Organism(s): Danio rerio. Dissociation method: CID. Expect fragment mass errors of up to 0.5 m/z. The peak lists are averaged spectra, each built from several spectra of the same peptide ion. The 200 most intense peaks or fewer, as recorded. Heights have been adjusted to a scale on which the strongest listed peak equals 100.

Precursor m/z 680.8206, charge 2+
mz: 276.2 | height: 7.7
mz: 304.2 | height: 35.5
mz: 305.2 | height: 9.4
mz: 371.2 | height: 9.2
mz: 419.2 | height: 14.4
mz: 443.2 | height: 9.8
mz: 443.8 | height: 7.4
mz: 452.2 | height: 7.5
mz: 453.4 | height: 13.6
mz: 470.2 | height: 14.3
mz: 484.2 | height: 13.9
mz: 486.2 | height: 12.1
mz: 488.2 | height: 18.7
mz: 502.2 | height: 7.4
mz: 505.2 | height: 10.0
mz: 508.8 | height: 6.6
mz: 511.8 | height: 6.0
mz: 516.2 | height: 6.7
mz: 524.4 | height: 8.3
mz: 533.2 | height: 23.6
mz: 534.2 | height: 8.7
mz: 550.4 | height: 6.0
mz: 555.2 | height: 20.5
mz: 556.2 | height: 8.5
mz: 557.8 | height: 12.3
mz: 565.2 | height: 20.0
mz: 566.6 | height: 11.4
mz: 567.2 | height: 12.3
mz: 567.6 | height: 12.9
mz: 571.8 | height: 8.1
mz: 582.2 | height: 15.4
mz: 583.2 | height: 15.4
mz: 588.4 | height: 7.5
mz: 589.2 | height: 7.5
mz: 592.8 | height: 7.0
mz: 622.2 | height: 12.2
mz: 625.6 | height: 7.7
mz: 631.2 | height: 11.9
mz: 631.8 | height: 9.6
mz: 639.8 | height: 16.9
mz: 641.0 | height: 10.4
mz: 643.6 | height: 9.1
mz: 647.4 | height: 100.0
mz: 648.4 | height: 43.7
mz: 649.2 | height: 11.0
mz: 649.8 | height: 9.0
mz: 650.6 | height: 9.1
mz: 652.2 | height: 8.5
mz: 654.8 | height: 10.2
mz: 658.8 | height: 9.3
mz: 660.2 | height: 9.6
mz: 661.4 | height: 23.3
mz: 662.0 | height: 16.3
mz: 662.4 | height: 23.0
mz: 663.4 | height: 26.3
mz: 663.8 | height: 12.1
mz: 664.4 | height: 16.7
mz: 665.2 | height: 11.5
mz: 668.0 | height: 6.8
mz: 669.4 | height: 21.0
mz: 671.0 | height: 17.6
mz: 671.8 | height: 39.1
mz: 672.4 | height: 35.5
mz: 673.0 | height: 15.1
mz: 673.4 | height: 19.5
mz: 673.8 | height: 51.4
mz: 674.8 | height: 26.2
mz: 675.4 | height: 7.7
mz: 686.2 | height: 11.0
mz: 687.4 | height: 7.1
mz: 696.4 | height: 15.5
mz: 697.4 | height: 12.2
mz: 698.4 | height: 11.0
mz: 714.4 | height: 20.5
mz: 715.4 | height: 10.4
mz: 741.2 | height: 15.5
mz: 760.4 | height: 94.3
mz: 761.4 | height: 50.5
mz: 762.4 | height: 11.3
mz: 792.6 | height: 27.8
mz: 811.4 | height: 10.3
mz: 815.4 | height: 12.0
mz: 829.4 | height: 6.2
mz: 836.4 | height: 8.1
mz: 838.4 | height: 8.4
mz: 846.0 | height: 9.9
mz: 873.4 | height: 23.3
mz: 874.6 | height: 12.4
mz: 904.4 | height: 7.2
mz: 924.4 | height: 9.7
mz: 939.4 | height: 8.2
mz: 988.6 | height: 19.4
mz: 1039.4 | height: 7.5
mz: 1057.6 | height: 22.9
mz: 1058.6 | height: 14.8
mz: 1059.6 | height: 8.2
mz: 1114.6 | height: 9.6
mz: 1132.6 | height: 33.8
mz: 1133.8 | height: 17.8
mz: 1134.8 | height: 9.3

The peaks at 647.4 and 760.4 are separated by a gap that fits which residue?
A residue mass of 113.1, that of leucine or isoleucine (L/I), matches the observed gap of 113.0.

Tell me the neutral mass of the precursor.
The value is 1359.627 Da, the product of (m/z − 1.00728) and 2.

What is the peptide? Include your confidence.
VEGSDLLNNDER
Est. probability: 99%

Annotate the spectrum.
mz,ion
304.2,y2
419.2,y3
533.2,y4
647.4,y5
760.4,y6
873.4,y7
988.6,y8
1132.6,y10
488.2,b5
714.4,b7
1057.6,b10
516.2,y4-NH3
470.2,b5-H2O
696.4,b7-H2O
811.4,b8-NH3
924.4,b9-H2O
1039.4,b10-H2O
671.8,parent-H2O^2+
534.2,y4 isotope
648.4,y5 isotope
715.4,b7 isotope
761.4,y6 isotope
874.6,y7 isotope
1058.6,b10 isotope

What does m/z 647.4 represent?
The ion at m/z 647.4 is y5, corresponding to the last 5 residues (NNDER), charge 1+.

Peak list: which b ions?
b5, b7 and b10.